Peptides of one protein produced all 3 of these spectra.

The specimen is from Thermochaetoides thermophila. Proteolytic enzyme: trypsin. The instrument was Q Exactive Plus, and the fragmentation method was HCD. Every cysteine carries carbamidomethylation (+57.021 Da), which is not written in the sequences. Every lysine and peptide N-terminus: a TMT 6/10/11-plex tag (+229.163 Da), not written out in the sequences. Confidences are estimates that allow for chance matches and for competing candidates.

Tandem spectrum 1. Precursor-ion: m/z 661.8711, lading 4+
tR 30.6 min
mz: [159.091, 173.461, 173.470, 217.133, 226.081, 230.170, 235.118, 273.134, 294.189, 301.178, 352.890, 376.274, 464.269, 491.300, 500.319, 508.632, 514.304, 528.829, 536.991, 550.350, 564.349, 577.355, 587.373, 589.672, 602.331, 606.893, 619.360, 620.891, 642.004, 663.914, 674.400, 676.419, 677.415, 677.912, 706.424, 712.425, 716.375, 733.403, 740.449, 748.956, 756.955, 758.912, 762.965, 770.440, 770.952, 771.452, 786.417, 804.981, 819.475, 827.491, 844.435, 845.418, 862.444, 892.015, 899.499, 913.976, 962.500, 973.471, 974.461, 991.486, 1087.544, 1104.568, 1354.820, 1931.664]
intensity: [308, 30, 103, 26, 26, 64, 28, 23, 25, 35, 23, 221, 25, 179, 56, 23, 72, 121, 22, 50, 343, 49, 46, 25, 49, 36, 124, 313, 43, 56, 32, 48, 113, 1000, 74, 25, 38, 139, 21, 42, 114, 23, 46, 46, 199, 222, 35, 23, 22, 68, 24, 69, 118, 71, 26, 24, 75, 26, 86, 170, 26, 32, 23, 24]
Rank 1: KGGGLQGALNWLEENQDK
ID confidence: 0.99
Fragment matches: immonium W = 159.091 | whole tag = 230.170 | y3-H2O²⁺ = 301.178 | y1 = 376.274 | y2 = 491.300 | b6²⁺ = 500.319 | b7²⁺ = 528.829 | b8²⁺ = 564.349 | y3-NH3 = 602.331 | y3 = 619.360 | b9²⁺ = 620.891 | b10²⁺ = 677.912 | y4-NH3 = 716.375 | y4 = 733.403 | b11²⁺ = 770.952 | b11²⁺ iso1 = 771.452 | b12²⁺ = 827.491 | y5-H2O = 844.435 | y5-NH3 = 845.418 | y5 = 862.444 | b13²⁺ = 892.015 | y6-H2O = 973.471 | y6-NH3 = 974.461 | y6 = 991.486 | y7-NH3 = 1087.544 | y7 = 1104.568 | b10 = 1354.820

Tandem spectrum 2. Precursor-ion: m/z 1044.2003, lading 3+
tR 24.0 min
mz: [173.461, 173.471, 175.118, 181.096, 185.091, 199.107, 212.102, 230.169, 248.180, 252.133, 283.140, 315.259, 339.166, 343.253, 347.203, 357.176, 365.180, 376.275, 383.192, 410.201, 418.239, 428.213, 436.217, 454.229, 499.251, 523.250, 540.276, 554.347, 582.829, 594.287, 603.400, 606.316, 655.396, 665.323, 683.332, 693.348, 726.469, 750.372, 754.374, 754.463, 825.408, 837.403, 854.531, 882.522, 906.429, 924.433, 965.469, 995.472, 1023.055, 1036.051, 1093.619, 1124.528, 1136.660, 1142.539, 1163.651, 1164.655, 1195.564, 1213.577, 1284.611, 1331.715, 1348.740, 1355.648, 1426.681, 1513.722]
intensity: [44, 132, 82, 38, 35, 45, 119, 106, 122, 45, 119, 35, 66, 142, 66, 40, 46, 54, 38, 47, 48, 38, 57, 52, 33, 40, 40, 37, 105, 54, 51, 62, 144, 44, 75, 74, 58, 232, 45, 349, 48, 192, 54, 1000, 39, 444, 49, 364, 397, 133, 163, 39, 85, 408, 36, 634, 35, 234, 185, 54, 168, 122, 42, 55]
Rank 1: LPNTVQPNAPSPTASAAAAFASSGSSTATAR
ID confidence: 0.99
Fragment matches: y1 = 175.118 | internal-PT-H2O = 181.096 | internal-PS = 185.091 | internal-PT = 199.107 | internal-PN = 212.102 | whole tag = 230.169 | internal-PNA = 283.140 | a1 = 315.259 | b1 = 343.253 | y3 = 347.203 | internal-SPTA = 357.176 | internal-PSPT = 383.192 | y9-H2O²⁺ = 410.201 | y4 = 418.239 | internal-PTASA = 428.213 | internal-PSPTA = 454.229 | internal-PTASAA = 499.251 | internal-PNTVQ = 540.276 | b3 = 554.347 | y6 = 606.316 | b4 = 655.396 | y7 = 693.348 | a5 = 726.469 | y8 = 750.372 | b5 = 754.463 | y9 = 837.403 | a6 = 854.531 | b6 = 882.522 | y10-H2O = 906.429 | y10 = 924.433 | y11 = 995.472 | b8 = 1093.619 | y12-H2O = 1124.528 | a9 = 1136.660 | y12 = 1142.539 | b9 = 1164.655 | y13-H2O = 1195.564 | y13 = 1213.577 | y14 = 1284.611 | b11-NH3 = 1331.715 | b11 = 1348.740 | y15 = 1355.648 | y16 = 1426.681 | y17 = 1513.722

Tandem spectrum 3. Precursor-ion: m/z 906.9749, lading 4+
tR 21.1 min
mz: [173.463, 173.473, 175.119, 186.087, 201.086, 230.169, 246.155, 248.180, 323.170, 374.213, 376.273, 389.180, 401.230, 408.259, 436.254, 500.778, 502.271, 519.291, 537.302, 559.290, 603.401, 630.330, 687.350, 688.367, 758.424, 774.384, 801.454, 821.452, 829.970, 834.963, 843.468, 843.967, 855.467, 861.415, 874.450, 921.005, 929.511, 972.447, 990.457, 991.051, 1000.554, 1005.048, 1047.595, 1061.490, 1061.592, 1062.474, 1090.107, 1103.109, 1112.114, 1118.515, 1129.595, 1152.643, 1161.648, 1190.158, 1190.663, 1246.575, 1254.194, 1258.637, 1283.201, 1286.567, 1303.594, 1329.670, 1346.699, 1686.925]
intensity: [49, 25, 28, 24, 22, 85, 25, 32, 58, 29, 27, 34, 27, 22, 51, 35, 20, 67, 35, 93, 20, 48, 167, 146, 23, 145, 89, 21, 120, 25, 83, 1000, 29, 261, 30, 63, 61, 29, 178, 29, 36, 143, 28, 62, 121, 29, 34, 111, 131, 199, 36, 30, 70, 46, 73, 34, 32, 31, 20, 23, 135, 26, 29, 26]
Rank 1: SLEEIQAEEAKPGPAITVGQGAESSGAGQQAR
ID confidence: 0.99
Fragment matches: y1 = 175.119 | internal-GQ = 186.087 | internal-AE = 201.086 | whole tag = 230.169 | y2 = 246.155 | internal-PGPA = 323.170 | y3 = 374.213 | internal-PGPAI = 436.254 | y4 = 502.271 | internal-PGPAIT = 537.302 | y5 = 559.290 | y6 = 630.330 | y7 = 687.350 | b4 = 688.367 | y8 = 774.384 | b5 = 801.454 | b11-H2O²⁺ = 834.963 | b11²⁺ = 843.967 | y9 = 861.415 | b13²⁺ = 921.005 | b6 = 929.511 | y10-H2O = 972.447 | y10 = 990.457 | b7 = 1000.554 | b15²⁺ = 1005.048 | y11 = 1061.490 | b16²⁺ = 1061.592 | b17-H2O²⁺ = 1103.109 | b17²⁺ = 1112.114 | y12 = 1118.515 | b8 = 1129.595 | b18-H2O²⁺ = 1152.643 | b18²⁺ = 1161.648 | b19²⁺ = 1190.158 | b19²⁺ iso1 = 1190.663 | y13 = 1246.575 | b20²⁺ = 1254.194 | b9 = 1258.637 | y14-NH3 = 1286.567 | y14 = 1303.594 | b10 = 1329.670 | b11 = 1686.925

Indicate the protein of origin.
C2H2-type domain-containing protein (CTHT_0063690, G0SEG7, Chaetomium thermophilum).

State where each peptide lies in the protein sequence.
KGGGLQGALNWLEENQDK (25-42), SLEEIQAEEAKPGPAITVGQGAESSGAGQQAR (43-74), LPNTVQPNAPSPTASAAAAFASSGSSTATAR (217-247).

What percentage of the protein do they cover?
They cover 81 of 545 residues (15%).